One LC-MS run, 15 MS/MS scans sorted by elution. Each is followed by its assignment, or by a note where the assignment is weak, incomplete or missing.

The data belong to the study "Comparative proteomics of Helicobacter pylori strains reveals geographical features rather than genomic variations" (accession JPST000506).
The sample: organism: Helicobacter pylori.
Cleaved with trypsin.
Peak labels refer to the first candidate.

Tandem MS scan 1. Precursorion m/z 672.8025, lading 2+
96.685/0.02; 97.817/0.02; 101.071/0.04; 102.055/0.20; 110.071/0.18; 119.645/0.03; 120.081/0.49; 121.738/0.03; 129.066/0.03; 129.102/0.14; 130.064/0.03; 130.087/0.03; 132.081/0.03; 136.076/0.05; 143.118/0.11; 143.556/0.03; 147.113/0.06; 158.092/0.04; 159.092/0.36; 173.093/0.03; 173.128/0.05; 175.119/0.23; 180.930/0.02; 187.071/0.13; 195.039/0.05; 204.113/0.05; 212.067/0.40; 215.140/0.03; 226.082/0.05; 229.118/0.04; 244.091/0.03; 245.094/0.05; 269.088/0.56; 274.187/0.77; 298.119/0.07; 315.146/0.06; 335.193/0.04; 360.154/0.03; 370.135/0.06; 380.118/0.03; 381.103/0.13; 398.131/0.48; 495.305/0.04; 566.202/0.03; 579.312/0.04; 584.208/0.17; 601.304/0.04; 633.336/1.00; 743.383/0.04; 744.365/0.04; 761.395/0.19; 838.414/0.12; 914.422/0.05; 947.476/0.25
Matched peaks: [(175.12, "y1"), (274.19, "y2"), (633.34, "y5"), (761.40, "y6"), (947.48, "y7"), (212.07, "b2"), (269.09, "b3"), (398.13, "b4"), (584.21, "b5"), (158.09, "y1-NH3"), (743.38, "y6-H2O"), (744.37, "y6-NH3"), (195.04, "b2-NH3"), (380.12, "b4-H2O"), (381.10, "b4-NH3"), (566.20, "b5-H2O"), (370.14, "a4"), (187.07, "GE internal"), (315.15, "WQ internal"), (360.15, "PFD internal"), (101.07, "imm Q"), (102.06, "imm E"), (120.08, "imm F"), (159.09, "imm W")]
Candidate peptides:
- N(-17.03)NGEWQPFDVR - 35%
- NN(-17.03)GEWQPFDVR - 35%
- another sequence or form - 30%
Positional isomers that this scan does not fully resolve.

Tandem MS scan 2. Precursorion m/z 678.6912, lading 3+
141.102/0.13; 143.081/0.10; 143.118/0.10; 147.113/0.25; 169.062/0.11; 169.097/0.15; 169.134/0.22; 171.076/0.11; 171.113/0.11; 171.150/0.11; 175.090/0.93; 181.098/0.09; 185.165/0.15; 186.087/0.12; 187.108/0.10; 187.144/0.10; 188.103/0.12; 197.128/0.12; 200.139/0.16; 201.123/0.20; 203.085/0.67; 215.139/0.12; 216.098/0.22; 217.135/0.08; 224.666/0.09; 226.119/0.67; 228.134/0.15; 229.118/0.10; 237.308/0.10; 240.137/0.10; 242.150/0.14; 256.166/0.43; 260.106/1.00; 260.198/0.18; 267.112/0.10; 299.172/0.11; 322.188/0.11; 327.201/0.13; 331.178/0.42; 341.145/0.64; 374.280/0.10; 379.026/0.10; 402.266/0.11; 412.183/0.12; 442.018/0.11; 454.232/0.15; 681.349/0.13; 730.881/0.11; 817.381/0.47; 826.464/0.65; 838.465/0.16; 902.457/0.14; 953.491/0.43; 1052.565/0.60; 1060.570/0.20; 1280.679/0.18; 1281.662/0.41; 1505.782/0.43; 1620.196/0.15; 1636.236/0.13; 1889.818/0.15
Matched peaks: [(147.11, "y1"), (260.20, "y2"), (838.47, "y6"), (953.49, "y7"), (1052.57, "y8"), (1280.68, "y10"), (1505.78, "y12"), (203.09, "b2"), (260.11, "b3"), (175.09, "a2"), (228.13, "AGV internal"), (256.17, "GVV internal"), (327.20, "AGVV internal"), (341.15, "PQD internal"), (412.18, "APQD internal"), (454.23, "PQDI internal")]
Candidate peptides:
- MAGVVAPQDIVDYTK(+57.02)ELK - 45%
- MAGVVAPQDIVDYTKE(+57.02)LK - 25%
- another sequence or form - 30%
Positional isomers that this scan does not fully resolve.

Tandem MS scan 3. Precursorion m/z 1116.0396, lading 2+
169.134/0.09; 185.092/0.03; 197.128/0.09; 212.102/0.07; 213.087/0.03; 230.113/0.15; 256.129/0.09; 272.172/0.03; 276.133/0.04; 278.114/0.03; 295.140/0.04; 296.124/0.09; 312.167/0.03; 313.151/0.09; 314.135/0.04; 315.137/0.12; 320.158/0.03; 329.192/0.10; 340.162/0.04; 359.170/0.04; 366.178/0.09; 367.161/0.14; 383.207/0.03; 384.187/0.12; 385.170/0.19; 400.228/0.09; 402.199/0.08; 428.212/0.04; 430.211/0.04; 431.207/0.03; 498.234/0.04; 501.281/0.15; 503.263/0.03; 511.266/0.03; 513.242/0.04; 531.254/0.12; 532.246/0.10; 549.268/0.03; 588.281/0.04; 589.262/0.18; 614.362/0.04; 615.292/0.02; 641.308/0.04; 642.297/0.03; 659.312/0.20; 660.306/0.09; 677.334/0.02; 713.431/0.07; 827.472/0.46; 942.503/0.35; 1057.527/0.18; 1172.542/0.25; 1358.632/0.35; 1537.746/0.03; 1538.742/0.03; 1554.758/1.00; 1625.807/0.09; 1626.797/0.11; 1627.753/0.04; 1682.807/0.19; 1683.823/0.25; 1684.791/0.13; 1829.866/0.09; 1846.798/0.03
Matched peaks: [(272.17, "y2"), (329.19, "y3"), (400.23, "y4"), (501.28, "y5"), (614.36, "y6"), (713.43, "y7"), (827.47, "y8"), (942.50, "y9"), (1057.53, "y10"), (1172.54, "y11"), (1358.63, "y12"), (1554.76, "y14"), (1625.81, "y15"), (1682.81, "y16"), (1829.87, "y17"), (230.11, "b2"), (402.20, "b4"), (549.27, "b5"), (677.33, "b7"), (312.17, "y3-NH3"), (383.21, "y4-NH3"), (1537.75, "y14-NH3"), (212.10, "b2-H2O"), (213.09, "b2-NH3"), (313.15, "b3-H2O"), (314.14, "b3-NH3"), (384.19, "b4-H2O"), (385.17, "b4-NH3"), (531.25, "b5-H2O"), (532.25, "b5-NH3"), (588.28, "b6-H2O"), (589.26, "b6-NH3"), (659.31, "b7-H2O"), (660.31, "b7-NH3"), (169.13, "PV-CO internal"), (197.13, "PV internal"), (276.13, "AFG internal"), (320.16, "TAF internal"), (498.23, "PVWD internal"), (1538.74, "y14-NH3 iso1"), (1626.80, "y15 iso1"), (1683.82, "y16 iso1")]
Candidate peptides:
- QTTAFGAPVWDDN(+0.98)NVITAGPR - 95%
- QTTAFGAPVWDDNN(+0.98)VITAGPR - 5%
Positional isomers that this scan does not fully resolve.
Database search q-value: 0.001

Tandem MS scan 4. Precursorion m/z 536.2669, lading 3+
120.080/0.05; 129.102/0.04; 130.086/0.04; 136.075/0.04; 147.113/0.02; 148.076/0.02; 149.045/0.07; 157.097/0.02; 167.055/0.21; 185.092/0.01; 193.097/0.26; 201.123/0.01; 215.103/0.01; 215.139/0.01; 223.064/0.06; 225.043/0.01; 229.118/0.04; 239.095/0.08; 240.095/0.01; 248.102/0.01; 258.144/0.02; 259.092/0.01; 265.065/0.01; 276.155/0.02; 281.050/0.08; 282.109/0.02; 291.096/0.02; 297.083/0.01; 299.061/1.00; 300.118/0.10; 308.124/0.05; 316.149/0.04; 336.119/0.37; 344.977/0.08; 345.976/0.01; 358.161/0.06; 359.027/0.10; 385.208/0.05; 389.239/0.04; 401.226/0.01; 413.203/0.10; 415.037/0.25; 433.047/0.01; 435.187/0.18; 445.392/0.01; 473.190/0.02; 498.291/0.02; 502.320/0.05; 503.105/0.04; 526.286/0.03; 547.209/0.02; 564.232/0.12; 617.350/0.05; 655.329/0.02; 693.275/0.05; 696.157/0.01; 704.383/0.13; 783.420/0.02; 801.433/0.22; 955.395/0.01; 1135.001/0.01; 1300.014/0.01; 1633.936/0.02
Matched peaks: [(147.11, "y1"), (276.16, "y2"), (389.24, "y3"), (502.32, "y4"), (617.35, "y5"), (704.38, "y6"), (801.43, "y7"), (336.12, "b2"), (435.19, "b3"), (564.23, "b4"), (693.28, "b5"), (129.10, "y1-H2O"), (130.09, "y1-NH3"), (258.14, "y2-H2O"), (783.42, "y7-H2O"), (193.10, "a1"), (308.12, "a2"), (282.11, "PSD-H2O internal"), (300.12, "PSD internal"), (316.15, "SDL internal"), (358.16, "VEE internal"), (413.20, "IPSD internal"), (473.19, "DVEE internal"), (526.29, "PSDLL internal"), (655.33, "PSDLLE internal"), (136.08, "imm Y")]
Candidate peptides:
- (+57.02)-YDVEEIPSDLLEK - 75%
- another sequence or form - 25%

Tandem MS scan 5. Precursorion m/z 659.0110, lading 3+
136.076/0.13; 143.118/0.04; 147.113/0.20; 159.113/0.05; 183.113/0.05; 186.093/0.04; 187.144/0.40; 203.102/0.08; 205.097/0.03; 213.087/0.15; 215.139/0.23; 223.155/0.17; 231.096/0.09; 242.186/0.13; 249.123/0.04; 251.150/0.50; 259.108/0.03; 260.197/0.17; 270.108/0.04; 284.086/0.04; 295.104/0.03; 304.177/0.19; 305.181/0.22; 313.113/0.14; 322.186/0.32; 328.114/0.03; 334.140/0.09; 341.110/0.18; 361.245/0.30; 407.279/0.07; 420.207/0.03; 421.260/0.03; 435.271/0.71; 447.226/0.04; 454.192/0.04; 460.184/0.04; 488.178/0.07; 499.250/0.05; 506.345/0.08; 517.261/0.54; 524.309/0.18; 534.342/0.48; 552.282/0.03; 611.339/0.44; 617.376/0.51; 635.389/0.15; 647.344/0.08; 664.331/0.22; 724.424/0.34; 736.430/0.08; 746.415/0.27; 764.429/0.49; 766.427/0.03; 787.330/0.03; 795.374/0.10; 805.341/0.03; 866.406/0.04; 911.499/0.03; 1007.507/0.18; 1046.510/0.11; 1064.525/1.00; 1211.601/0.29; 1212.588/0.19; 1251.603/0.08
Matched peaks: [(147.11, "y1"), (260.20, "y2"), (361.25, "y3"), (524.31, "y4"), (611.34, "y5"), (724.42, "y6"), (1007.51, "y9"), (1064.53, "y10"), (1211.60, "y11"), (251.15, "b2"), (322.19, "b3"), (435.27, "b4"), (534.34, "b5"), (635.39, "b6"), (764.43, "b7"), (911.50, "b8"), (1251.60, "b12"), (242.19, "y2-H2O"), (1046.51, "y10-H2O"), (304.18, "b3-H2O"), (617.38, "b6-H2O"), (746.42, "b7-H2O"), (223.16, "a2"), (407.28, "a4"), (506.35, "a5"), (187.14, "TL-CO internal"), (203.10, "TE-CO internal"), (205.10, "FG internal"), (213.09, "TE-H2O internal"), (215.14, "TL internal"), (231.10, "TE internal"), (284.09, "N(-17.03)GE internal"), (334.14, "EFG internal"), (341.11, "GN(-17.03)GE internal"), (136.08, "imm Y")]
Candidate peptides:
- HLALVTEFGN(-17.03)GELSYTLK - 70%
- another sequence or form - 30%

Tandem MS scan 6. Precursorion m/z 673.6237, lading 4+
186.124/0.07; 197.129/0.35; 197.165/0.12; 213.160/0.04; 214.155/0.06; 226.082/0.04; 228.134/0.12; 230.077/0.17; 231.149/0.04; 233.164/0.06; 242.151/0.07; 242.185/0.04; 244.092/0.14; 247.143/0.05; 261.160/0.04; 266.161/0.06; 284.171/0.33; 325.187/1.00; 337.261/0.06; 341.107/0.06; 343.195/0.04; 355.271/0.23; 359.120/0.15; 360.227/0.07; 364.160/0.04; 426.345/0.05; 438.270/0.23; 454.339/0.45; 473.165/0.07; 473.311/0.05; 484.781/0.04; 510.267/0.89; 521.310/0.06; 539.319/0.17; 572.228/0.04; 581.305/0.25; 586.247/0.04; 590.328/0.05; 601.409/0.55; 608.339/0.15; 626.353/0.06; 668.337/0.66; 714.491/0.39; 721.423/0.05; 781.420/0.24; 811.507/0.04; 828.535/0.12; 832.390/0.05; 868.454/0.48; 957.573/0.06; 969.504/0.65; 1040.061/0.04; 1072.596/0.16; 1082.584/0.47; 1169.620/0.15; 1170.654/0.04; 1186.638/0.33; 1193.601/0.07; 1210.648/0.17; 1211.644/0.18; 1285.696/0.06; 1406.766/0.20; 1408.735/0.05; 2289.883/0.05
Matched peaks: [(284.17, "y2"), (510.27, "y4"), (581.31, "y5"), (668.34, "y6"), (781.42, "y7"), (868.45, "y8"), (969.50, "y9"), (1082.58, "y10"), (1210.65, "y11"), (1406.77, "y13"), (242.19, "b2"), (355.27, "b3"), (454.34, "b4"), (601.41, "b5"), (714.49, "b6"), (828.54, "b7"), (957.57, "b8"), (1072.60, "b9"), (1186.64, "b10"), (266.16, "y2-H2O"), (337.26, "b3-H2O"), (811.51, "b7-NH3"), (1169.62, "b10-NH3"), (426.35, "a4"), (197.13, "VP internal"), (213.16, "IV internal"), (214.16, "QL-CO internal"), (226.08, "NE-H2O internal"), (228.13, "LN internal"), (230.08, "N(+0.98)N internal"), (233.16, "FL-CO internal"), (242.15, "QL internal"), (244.09, "NE internal"), (247.14, "VF internal"), (261.16, "FL internal"), (325.19, "PVQ internal"), (341.11, "NEN(+0.98)-H2O internal"), (343.20, "QLT internal"), (359.12, "NEN(+0.98) internal"), (360.23, "IVF internal"), (364.16, "PEH internal"), (438.27, "PVQL internal"), (473.17, "NEN(+0.98)N internal"), (473.31, "LIVF internal"), (539.32, "PVQLT internal"), (626.35, "PVQLTS internal"), (1211.64, "y11 iso1")]
Candidate peptides:
- KLIVFLNEN(+0.98)NVPVQLTSISAPEHK - 90%
- KLIVFLNENN(+0.98)VPVQLTSISAPEHK - 5%
Positional isomers that this scan does not fully resolve.
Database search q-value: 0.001

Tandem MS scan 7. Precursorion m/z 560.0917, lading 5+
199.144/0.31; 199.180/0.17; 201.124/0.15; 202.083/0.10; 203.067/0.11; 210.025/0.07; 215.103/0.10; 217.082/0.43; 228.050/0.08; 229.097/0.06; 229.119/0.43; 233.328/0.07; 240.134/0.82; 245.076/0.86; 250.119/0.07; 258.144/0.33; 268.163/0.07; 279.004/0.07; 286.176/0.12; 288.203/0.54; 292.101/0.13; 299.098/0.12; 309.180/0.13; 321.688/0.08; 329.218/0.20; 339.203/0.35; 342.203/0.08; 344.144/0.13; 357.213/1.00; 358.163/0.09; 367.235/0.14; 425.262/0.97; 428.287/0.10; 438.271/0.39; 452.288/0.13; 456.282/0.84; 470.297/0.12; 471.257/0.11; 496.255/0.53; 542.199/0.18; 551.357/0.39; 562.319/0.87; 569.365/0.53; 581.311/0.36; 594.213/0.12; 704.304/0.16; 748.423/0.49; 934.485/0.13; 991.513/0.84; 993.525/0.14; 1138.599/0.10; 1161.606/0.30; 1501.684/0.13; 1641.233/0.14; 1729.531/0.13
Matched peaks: [(288.20, "y2"), (425.26, "y3"), (562.32, "y4"), (748.42, "y6"), (934.49, "y8"), (991.51, "y9"), (496.26, "y9^2"), (1161.61, "y11"), (581.31, "y11^2"), (470.30, "b5"), (452.29, "b5-H2O"), (342.20, "IID internal"), (344.14, "DEV internal"), (358.16, "IDE internal")]
Candidate peptides:
- ASIVVIIDEVDSNNYGLGGESVHHLR as its M+3 isotope - 80%
- ASVIVIIDEVDSNNYGLGGESVHHLR as its M+3 isotope - 10%
These differ by one swap of neighbours.

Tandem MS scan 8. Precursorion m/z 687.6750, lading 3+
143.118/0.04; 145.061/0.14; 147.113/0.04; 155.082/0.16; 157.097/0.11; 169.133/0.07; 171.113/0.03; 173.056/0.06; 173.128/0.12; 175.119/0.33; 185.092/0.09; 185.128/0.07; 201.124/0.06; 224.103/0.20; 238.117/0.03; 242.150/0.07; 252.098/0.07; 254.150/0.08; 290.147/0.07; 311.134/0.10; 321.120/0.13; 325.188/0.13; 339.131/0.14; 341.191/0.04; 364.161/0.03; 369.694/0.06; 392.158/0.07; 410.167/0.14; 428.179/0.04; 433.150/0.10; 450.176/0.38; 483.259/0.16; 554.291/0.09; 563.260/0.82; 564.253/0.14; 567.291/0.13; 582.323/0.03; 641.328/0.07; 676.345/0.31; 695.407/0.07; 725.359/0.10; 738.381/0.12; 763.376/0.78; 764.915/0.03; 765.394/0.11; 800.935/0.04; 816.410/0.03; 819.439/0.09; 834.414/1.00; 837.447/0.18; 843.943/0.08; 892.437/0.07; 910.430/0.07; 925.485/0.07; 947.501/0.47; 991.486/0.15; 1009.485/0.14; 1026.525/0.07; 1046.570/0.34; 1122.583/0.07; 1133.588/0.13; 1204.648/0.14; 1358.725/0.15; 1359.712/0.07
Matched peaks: [(175.12, "y1"), (290.15, "y2"), (450.18, "y3"), (563.26, "y4"), (676.35, "y5"), (763.38, "y6"), (834.41, "y7"), (947.50, "y8"), (1046.57, "y9"), (1133.59, "y10"), (1204.65, "y11"), (173.06, "b2"), (428.18, "b5"), (433.15, "y3-NH3"), (816.41, "y7-H2O"), (843.94, "y16-H2O^2"), (252.10, "b3-H2O"), (339.13, "b4-H2O"), (410.17, "b5-H2O"), (145.06, "a2"), (143.12, "GI-CO internal"), (155.08, "GP internal"), (157.10, "PS-CO internal"), (171.11, "GI internal"), (173.13, "SI-CO internal"), (185.09, "PS internal"), (185.13, "IA internal"), (201.12, "SI internal"), (242.15, "AGI internal")]
Candidate peptides:
- DGPSAGIAM(+57.02)ASVIASILC(+57.02)DR - 30%
- another sequence or form - 70%

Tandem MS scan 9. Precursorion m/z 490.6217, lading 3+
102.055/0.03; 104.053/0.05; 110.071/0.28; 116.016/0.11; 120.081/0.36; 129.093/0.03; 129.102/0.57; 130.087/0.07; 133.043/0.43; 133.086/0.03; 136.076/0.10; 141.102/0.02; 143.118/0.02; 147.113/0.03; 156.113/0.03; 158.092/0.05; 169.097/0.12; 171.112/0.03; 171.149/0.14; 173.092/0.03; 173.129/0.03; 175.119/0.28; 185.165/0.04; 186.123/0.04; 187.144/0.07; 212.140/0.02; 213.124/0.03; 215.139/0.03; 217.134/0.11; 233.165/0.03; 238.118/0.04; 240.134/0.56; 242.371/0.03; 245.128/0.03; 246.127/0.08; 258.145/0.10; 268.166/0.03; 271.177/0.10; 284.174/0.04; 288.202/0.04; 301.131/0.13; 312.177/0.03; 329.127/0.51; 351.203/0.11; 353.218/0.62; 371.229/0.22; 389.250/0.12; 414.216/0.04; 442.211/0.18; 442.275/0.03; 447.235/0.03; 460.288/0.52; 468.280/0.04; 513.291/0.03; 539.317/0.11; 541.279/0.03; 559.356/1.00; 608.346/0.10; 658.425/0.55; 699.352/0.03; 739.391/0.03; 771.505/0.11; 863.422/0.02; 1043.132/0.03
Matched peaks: [(175.12, "y1"), (288.20, "y2"), (389.25, "y3"), (460.29, "y4"), (559.36, "y5"), (658.43, "y6"), (771.51, "y7"), (258.15, "b2"), (371.23, "b3"), (468.28, "b4"), (539.32, "b5"), (699.35, "b6"), (158.09, "y1-NH3"), (271.18, "y2-NH3"), (186.12, "y3-H2O^2"), (442.28, "y4-H2O"), (240.13, "b2-H2O"), (353.22, "b3-H2O"), (129.10, "a1"), (141.10, "PA-CO internal"), (143.12, "VA-CO internal"), (169.10, "PA internal"), (171.11, "VA internal"), (173.09, "AT internal"), (187.14, "TI-CO internal"), (215.14, "TI internal"), (329.13, "PAC(+57.02) internal"), (442.21, "IPAC(+57.02) internal"), (541.28, "PAC(+57.02)IV internal"), (133.04, "imm C(cam)")]
Candidate peptides:
- (+57.02)-VTIPAC(+57.02)IVVATLR - 75%
- another sequence or form - 25%

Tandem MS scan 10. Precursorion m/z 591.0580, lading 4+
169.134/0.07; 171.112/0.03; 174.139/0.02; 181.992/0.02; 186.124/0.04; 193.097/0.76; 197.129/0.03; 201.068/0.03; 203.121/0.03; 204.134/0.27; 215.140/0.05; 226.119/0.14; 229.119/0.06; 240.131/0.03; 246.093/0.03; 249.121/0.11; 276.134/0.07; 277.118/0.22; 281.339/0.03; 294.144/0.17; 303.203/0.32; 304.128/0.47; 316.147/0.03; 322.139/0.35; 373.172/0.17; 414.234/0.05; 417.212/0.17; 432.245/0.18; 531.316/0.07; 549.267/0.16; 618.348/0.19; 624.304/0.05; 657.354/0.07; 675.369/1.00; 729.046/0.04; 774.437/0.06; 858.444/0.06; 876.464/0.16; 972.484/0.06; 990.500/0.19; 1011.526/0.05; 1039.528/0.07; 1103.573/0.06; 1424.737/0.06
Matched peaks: [(204.13, "y2"), (303.20, "y3"), (432.25, "y4"), (531.32, "y5"), (618.35, "y6"), (675.37, "y7"), (774.44, "y8"), (322.14, "b2"), (549.27, "b4"), (186.12, "y2-H2O"), (414.23, "y4-H2O"), (657.35, "y7-H2O"), (304.13, "b2-H2O"), (417.21, "b3-H2O"), (193.10, "a1"), (294.14, "a2"), (171.11, "GI internal"), (197.13, "TI-H2O internal"), (215.14, "TI internal"), (229.12, "VE internal"), (373.17, "GSVE internal")]
Candidate peptides:
- (+57.02)-YTINPAIAHGISEYVGSVEVGK - 75%
- another sequence or form - 25%

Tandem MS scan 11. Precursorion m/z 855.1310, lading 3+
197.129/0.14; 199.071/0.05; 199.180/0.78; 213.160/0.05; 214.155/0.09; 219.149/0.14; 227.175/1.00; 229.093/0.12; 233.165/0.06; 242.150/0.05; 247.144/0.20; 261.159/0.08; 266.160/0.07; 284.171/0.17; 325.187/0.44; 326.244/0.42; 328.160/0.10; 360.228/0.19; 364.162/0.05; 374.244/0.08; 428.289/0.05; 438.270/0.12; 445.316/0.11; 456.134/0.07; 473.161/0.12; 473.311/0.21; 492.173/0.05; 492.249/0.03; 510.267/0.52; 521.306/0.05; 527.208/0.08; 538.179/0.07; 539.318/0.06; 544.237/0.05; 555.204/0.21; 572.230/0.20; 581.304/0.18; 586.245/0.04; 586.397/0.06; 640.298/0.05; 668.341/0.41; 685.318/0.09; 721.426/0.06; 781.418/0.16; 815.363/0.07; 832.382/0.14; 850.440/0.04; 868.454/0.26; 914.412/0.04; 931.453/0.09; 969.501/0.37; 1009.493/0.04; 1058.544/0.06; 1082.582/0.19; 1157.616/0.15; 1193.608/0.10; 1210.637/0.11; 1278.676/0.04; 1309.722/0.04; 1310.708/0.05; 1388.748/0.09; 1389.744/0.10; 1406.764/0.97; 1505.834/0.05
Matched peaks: [(284.17, "y2"), (510.27, "y4"), (581.30, "y5"), (668.34, "y6"), (781.42, "y7"), (868.45, "y8"), (969.50, "y9"), (1082.58, "y10"), (1210.64, "y11"), (1309.72, "y12"), (1406.76, "y13"), (1505.83, "y14"), (227.18, "b2"), (326.24, "b3"), (473.31, "b4"), (586.40, "b5"), (1058.54, "b9"), (1157.62, "b10"), (266.16, "y2-H2O"), (850.44, "y8-H2O"), (1193.61, "y11-NH3"), (1388.75, "y13-H2O"), (1389.74, "y13-NH3"), (199.18, "a2"), (445.32, "a4"), (197.13, "VP internal"), (213.16, "IV internal"), (214.16, "QL-CO internal"), (219.15, "VF-CO internal"), (229.09, "NN internal"), (233.17, "FL-CO internal"), (242.15, "QL internal"), (247.14, "VF internal"), (261.16, "FL internal"), (325.19, "PVQ internal"), (328.16, "NNV internal"), (360.23, "IVF internal"), (364.16, "PEH internal"), (438.27, "PVQL internal"), (473.16, "N(+0.98)ENN internal"), (539.32, "PVQLT internal")]
Candidate peptides:
- LIVFLN(+0.98)ENNVPVQLTSISAPEHK - 40%
- LIVFLNEN(+0.98)NVPVQLTSISAPEHK - 35%
- LIVFLNENN(+0.98)VPVQLTSISAPEHK - 25%
Positional isomers that this scan does not fully resolve.

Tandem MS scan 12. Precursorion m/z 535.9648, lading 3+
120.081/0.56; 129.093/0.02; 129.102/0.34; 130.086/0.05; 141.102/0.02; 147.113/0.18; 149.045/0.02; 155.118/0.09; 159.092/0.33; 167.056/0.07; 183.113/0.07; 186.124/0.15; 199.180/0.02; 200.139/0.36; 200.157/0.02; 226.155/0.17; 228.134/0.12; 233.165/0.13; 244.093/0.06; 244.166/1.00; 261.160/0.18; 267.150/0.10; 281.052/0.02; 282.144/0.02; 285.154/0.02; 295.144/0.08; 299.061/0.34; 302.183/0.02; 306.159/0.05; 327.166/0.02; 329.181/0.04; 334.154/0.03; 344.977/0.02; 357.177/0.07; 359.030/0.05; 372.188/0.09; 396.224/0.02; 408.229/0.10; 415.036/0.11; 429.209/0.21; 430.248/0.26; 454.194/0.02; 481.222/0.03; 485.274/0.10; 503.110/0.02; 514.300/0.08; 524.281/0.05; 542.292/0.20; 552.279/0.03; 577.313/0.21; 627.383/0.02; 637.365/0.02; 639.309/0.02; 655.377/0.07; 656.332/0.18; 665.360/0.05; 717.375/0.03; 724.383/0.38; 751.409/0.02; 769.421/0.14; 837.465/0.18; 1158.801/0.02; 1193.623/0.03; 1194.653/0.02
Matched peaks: [(147.11, "y1"), (244.17, "y2"), (430.25, "y3"), (577.31, "y4"), (724.38, "y5"), (837.47, "y6"), (1193.62, "y10"), (228.13, "b2"), (285.15, "b3"), (656.33, "b7"), (769.42, "b8"), (129.10, "y1-H2O"), (130.09, "y1-NH3"), (226.16, "y2-H2O"), (396.22, "b4-NH3"), (639.31, "b7-NH3"), (751.41, "b8-H2O"), (200.14, "a2"), (186.12, "GK internal"), (233.17, "LF-CO internal"), (244.09, "S(+27.99)GA internal"), (261.16, "LF internal"), (267.15, "FF-CO internal"), (295.14, "FF internal"), (306.16, "FW-CO internal"), (334.15, "FW internal"), (357.18, "S(+27.99)GAI internal"), (372.19, "KS(+27.99)GA internal"), (408.23, "LFF internal"), (481.22, "FFW internal"), (120.08, "imm F"), (159.09, "imm W")]
Candidate peptides:
- NLGKS(+27.99)GAILFFWPK - 80%
- NLGK(+27.99)SGAILFFWPK - 5%
- another sequence or form - 15%
Positional isomers that this scan does not fully resolve.

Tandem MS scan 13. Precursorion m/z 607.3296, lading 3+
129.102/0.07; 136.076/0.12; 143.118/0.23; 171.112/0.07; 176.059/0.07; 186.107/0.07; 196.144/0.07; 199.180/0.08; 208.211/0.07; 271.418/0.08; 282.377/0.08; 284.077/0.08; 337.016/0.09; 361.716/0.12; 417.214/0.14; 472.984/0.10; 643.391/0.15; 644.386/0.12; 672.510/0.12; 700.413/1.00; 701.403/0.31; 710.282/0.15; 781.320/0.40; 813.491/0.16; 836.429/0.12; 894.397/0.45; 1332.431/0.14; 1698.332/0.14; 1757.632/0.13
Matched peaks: [(643.39, "y7"), (700.41, "y8"), (813.49, "y9"), (171.11, "b1"), (710.28, "b5"), (781.32, "b6"), (894.40, "b7"), (417.21, "b3-H2O"), (143.12, "a1"), (136.08, "imm Y")]
Candidate peptides:
- (+57.02)-ITYC(+57.02)DALIIGGGLAGLR - 40%
- another sequence or form - 60%

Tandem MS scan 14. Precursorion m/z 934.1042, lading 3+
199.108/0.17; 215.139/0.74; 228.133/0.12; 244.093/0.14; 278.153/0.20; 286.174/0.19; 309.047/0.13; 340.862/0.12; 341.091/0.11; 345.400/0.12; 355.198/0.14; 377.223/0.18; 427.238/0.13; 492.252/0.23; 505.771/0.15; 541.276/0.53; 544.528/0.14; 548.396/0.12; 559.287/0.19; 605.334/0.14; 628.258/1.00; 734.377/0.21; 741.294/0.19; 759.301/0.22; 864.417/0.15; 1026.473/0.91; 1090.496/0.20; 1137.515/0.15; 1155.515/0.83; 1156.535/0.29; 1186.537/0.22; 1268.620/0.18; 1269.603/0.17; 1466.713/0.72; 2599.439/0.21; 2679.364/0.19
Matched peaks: [(278.15, "y2"), (377.22, "y3"), (492.25, "y4"), (605.33, "y5"), (734.38, "y6"), (1026.47, "y8"), (1155.52, "y9"), (1268.62, "y10"), (1466.71, "y12"), (215.14, "b2"), (286.17, "b3"), (559.29, "b5"), (1186.54, "b11"), (1137.52, "y9-H2O"), (355.20, "b4-H2O"), (541.28, "b5-H2O"), (199.11, "PT internal"), (244.09, "QD internal"), (628.26, "PSAEQD internal")]
Candidate peptides:
- TLASWPSAEQDM(+15.99)PTIEYEELDVMK as its M+1 isotope - 80%
- TLASWPSTDQDMPTIEYEELDVMK as its M+1 isotope - 5%
The evidence is split between these peptides.

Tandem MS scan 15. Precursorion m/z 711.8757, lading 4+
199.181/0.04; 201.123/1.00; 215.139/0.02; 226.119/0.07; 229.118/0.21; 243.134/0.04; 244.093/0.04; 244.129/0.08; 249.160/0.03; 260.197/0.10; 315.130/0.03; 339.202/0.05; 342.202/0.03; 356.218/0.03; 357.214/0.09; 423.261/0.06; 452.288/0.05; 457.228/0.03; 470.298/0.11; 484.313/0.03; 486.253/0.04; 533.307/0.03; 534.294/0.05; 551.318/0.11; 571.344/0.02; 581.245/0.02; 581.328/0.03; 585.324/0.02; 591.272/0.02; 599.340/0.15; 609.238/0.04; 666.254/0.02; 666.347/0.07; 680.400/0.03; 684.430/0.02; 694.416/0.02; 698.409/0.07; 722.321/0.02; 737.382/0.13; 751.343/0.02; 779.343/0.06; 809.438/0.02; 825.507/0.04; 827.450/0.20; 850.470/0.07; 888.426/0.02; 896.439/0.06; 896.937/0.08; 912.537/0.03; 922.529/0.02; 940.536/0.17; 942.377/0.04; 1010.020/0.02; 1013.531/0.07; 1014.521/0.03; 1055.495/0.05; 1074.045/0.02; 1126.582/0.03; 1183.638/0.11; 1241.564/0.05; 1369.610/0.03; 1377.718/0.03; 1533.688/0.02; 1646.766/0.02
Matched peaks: [(260.20, "y2"), (423.26, "y3"), (551.32, "y4"), (666.35, "y5"), (737.38, "y6"), (850.47, "y7"), (1013.53, "y8"), (1183.64, "y10"), (1377.72, "y11"), (896.44, "y15^2"), (1074.05, "y18^2"), (229.12, "b2"), (342.20, "b3"), (457.23, "b4"), (585.32, "b5"), (698.41, "b6"), (827.45, "b7"), (940.54, "b8"), (533.31, "y4-H2O"), (534.29, "y4-NH3"), (680.40, "b6-H2O"), (809.44, "b7-H2O"), (922.53, "b8-H2O"), (201.12, "a2"), (912.54, "a8"), (215.14, "IE-CO internal"), (243.13, "IE internal"), (244.09, "NE internal"), (244.13, "DK internal"), (315.13, "ADQ internal"), (356.22, "IEL internal"), (357.21, "LDK internal"), (470.30, "ILDK internal"), (484.31, "KIEL internal"), (486.25, "DKIE internal"), (896.94, "y15^2 iso1")]
Candidate peptides:
- DILDKIELIGNENH(+57.02)GLYLADQYIK - 70%
- another sequence or form - 30%